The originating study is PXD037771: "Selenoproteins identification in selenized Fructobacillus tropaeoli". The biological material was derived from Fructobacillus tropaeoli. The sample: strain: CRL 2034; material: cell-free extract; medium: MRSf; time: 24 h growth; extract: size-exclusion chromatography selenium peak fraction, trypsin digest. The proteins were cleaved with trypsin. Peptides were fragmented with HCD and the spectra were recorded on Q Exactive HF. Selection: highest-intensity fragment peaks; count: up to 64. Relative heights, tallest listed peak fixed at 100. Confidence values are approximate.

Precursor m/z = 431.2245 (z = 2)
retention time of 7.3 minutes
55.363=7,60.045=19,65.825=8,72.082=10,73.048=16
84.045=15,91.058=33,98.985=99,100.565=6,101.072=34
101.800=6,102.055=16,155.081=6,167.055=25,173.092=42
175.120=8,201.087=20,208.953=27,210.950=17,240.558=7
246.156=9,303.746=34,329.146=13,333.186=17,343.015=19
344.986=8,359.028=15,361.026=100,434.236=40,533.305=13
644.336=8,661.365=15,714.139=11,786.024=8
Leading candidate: AEQVTSAR [0.99]
Modified residues: none | Elemental formula: C34H60N12O14 | Precursor error: -0.9 ppm | Matched intensity: 38% | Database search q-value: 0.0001 | Protein match: Large ribosomal subunit protein uL22 (rplV, A0A3F3H3R2) | Location: 2-9 | Taxon: Fructobacillus tropaeoli | Measured neutral mass: 860.434 Da | Residues the ladder does not order: A1-E2
Assignments:
m/z 175.120: y1
m/z 246.156: y2
m/z 333.186: y3
m/z 434.236: y4
m/z 533.305: y5
m/z 661.365: y6
m/z 201.087: b2
m/z 329.146: b3
m/z 644.336: y6-NH3
m/z 173.092: a2
m/z 60.045: Imm-S
m/z 72.082: Imm-V
m/z 84.045: Imm-E-H2O
m/z 101.072: Imm-Q
m/z 102.055: Imm-E